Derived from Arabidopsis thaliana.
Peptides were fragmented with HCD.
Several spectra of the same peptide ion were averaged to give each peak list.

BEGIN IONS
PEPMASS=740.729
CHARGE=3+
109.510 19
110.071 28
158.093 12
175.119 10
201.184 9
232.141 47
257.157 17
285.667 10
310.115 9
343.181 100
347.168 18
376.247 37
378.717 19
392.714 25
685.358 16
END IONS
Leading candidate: (itraq8)-AHGDVFNVFLQILDDGR (prob. 99%)
Calculated mass: 2219.1642 Da; Share of listed intensity explained: 87%; Backbone bonds with an ion: 8 of 16; Residues whose order the peaks leave open: F6-D14
Peak assignments: Imm-H at 110.071 | y(1)-NH3+ at 158.093 | y(1)+ at 175.119 | y(2)+ at 232.141 | b(2)++ at 257.157 | b(3)++ at 285.667 | internal HGD at 310.115 | b(4)++ at 343.181 | y(3)+ at 347.168 | b(1)+ at 376.247 | b(5)++ at 392.714 | b(4)+ at 685.358